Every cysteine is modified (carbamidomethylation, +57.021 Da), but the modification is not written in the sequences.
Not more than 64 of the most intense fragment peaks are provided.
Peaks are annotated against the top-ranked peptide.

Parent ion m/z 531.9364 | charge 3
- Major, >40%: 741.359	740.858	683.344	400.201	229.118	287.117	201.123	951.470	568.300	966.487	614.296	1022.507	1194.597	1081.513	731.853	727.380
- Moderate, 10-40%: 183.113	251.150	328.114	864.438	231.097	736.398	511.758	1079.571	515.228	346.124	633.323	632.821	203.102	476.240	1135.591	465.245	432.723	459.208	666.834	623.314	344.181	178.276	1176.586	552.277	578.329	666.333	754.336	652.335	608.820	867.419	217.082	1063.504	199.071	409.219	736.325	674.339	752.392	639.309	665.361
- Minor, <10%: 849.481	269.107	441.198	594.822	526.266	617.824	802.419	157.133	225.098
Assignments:
287.117,y2 +HM
400.201,y3 +L
515.228,y4 +D
614.296,y5 +V
727.380,y6 +I
864.438,y7 +H
432.723,y7^2+
951.470,y8 +S
476.240,y8^2+
1022.507,y9 +A
511.758,y9^2+
1135.591,y10 +L
568.300,y10^2+
632.821,y11^2+ +E
683.344,y12^2+ +T
740.858,y13^2+ +D
229.118,b2 +ID
459.208,b4 +TE
867.419,b8
1079.571,b10 +IV
1194.597,b11 +D
269.107,y2-H2O
674.339,y12-H2O^2+
731.853,y13-H2O^2+
441.198,b4-H2O
1176.586,b11-H2O
201.123,a2
526.266,parent-NH3^3+
199.071,int(DT-H2O)
203.102,int(TE-CO)
217.082,int(DT)
225.098,int(SH)
231.097,int(TE)
251.150,int(HI)
328.114,int(DTE-H2O)
344.181,int(TEL)
346.124,int(DTE)
409.219,int(LASH)
465.245,int(HIVD)
633.323,y11^2+ isotope
741.359,y13^2+ isotope
First choice: IDTELASHIVDLHM
P(correct): 99%
Chemical formula: C69H112N18O23S | Mass error: +0.3 ppm | Intensity explained: 79% | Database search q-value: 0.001 | Protein: DNA replication licensing factor MCM6 (MCM6, P53091) | Location: 723-736 | Observed mass: 1592.787 Da | Residues the ladder does not order: H13-M14

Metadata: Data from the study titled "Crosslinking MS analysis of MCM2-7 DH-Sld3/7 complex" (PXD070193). The specimen is from Saccharomyces cerevisiae. Conditions of this sample: run type: fraction series; material: purified MCM2-7 double hexamer-Sld3/Sld7 protein complex; treatment: BS3 crosslinking; dose: 5 mM BS3; extract: tryptic peptides, size exclusion enriched crosslinked peptides; fraction: SEC fraction 9. Proteins were cut into peptides with trypsin. Acquisition was done on Orbitrap Fusion Lumos.